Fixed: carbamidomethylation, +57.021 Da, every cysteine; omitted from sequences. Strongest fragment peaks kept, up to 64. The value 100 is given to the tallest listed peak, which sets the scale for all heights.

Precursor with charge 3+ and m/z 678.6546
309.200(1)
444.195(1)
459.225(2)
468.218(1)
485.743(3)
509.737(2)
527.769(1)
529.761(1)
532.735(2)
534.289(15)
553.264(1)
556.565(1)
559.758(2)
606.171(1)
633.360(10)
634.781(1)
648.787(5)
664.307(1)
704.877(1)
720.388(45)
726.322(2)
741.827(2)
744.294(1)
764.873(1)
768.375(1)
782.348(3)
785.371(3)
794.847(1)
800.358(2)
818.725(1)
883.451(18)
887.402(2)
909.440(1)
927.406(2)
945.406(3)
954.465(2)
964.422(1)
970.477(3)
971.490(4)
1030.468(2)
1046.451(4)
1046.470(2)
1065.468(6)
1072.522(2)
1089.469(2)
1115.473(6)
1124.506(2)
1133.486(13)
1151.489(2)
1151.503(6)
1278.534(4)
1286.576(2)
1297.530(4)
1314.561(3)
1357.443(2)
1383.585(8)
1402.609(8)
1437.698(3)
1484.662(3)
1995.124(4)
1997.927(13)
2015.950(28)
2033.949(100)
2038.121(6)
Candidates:
#1 EDK(+86.04)HFGYTSYSVSNSVK (toss-up)
Measured neutral mass: 2032.942 Da
Annotation: {"2033.949": "p", "720.388": "y7", "883.451": "y8", "534.289": "y5", "1133.486": "b9-H2O", "633.360": "y6", "1383.585": "b11-H2O", "1151.503": "b9", "648.787": "b10-H2O 2+", "1046.451": "b8-H2O", "1297.530": "b10-NH3", "970.477": "y9", "1314.561": "b10", "485.743": "y9 2+", "782.348": "b6-H2O", "945.406": "b7-H2O", "1286.576": "a10", "532.735": "b8 2+", "726.322": "b5-NH3", "741.827": "b12-H2O 2+", "800.358": "b6"}

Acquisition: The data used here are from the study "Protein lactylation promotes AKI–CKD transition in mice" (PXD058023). Species: Mus musculus. Digestion of the proteins employed trypsin. Acquisition was done on timsTOF Pro. Charge deconvolution was applied to those fragments whose charge was readable.